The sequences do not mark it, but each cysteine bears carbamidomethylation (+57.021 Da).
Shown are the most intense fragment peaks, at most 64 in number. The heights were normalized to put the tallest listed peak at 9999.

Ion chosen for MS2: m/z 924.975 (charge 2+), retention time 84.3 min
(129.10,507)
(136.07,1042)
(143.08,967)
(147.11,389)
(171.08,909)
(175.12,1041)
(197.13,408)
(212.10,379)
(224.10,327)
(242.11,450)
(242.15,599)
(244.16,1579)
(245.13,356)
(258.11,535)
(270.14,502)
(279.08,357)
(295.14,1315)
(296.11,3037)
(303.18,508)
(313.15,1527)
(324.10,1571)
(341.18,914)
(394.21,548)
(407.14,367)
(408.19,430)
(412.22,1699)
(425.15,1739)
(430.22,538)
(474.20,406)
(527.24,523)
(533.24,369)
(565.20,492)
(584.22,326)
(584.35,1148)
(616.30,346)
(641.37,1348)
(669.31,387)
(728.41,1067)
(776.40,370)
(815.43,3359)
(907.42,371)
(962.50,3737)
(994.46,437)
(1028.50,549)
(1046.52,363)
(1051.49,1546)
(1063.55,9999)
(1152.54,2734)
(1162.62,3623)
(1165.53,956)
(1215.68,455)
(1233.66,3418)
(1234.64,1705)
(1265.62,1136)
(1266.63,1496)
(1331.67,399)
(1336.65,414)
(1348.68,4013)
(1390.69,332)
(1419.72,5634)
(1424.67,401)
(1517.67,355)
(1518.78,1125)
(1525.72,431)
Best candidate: AASTVADAVTFSSGPAIQR 99%
Formula: C79H129N23O28; Calculated mass: 1847.9377 Da; Bond coverage: 14 of 18; Protein's organism: Mytilus edulis; Observed mass: 1847.935 Da
Annotated peaks: {"y1": 175.12, "y2": 303.18, "y5": 584.35, "y6": 641.37, "y7": 728.41, "y8": 815.43, "y9": 962.50, "y10": 1063.55, "y11": 1162.62, "y12": 1233.66, "y13": 1348.68, "y14": 1419.72, "y15": 1518.78, "b2": 143.08, "b5": 430.22, "b7": 616.30, "y10-NH3": 1046.52, "y13-NH3": 1331.67, "b3-H2O": 212.10, "b4-H2O": 313.15, "b5-H2O": 412.22, "b8-H2O": 669.31, "SGP-H2O internal": 224.10, "SGP internal": 242.11, "IQ internal": 242.15, "ADA internal": 258.11}

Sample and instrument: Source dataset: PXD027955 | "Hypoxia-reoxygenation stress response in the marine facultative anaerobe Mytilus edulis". Sample source (organism): Mytilus edulis. The sample: material: digestive gland mitochondria; extract: phosphoprotein enrichment; treatment: hypoxia-reoxygenation (10 min anoxia, 15 min reoxygenation). The enzyme used for digestion was trypsin. Analysis was carried out on Q Exactive.